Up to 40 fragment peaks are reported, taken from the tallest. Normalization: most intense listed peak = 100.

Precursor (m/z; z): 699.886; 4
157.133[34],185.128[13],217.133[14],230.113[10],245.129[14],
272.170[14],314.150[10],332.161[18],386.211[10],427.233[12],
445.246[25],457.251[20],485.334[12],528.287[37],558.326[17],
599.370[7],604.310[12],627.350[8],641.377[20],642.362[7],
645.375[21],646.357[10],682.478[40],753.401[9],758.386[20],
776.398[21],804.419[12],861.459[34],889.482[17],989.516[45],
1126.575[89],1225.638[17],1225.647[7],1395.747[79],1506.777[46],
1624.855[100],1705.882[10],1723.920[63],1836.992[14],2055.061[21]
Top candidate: ALPFSLISMLVTQGLVHQGYLAANPR
Confidence: near certain
Chemical formula: C128H206N34O34S; Calculated mass: 2795.5156 Da; Bond coverage: 15 of 25; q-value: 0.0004; Protein's organism: Cricetulus griseus; Neutral mass: 2795.515 Da; Order taken from the database: A1-L2, P3-I7, S8-M9, T12-Q13, G14-L15, G19-Y20, P25-R26
Peak identities:
157.133[34] = a2,185.128[13] = b2,217.133[14] = int. PF-CO,230.113[10] = int. TQ,245.129[14] = int. PF,
272.170[14] = y2,314.150[10] = int. PFS-H2O,332.161[18] = int. PFS,386.211[10] = y3,427.233[12] = none,
445.246[25] = int. LPFS,457.251[20] = y4,485.334[12] = none,528.287[37] = y5,558.326[17] = int. PFSLI,
599.370[7] = none,604.310[12] = none,627.350[8] = none,641.377[20] = y6,642.362[7] = none,
645.375[21] = none,646.357[10] = none,682.478[40] = none,753.401[9] = none,758.386[20] = none,
776.398[21] = none,804.419[12] = y15-NH3 2+,861.459[34] = y8,889.482[17] = none,989.516[45] = y9,
1126.575[89] = y10,1225.638[17] = none,1225.647[7] = y11,1395.747[79] = y13,1506.777[46] = y14-NH3,
1624.855[100] = y15,1705.882[10] = y16-H2O,1723.920[63] = y16,1836.992[14] = y17,2055.061[21] = y19

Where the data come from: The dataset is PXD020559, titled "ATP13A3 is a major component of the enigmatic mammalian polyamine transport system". Species sampled: Cricetulus griseus. The sample: strain: CHO cells; material: cells; extract: membrane fraction. The protease used was trypsin. Acquisition instrument: Q Exactive HF. Fragment peaks have been charge-reduced to 1+ wherever their charge could be determined.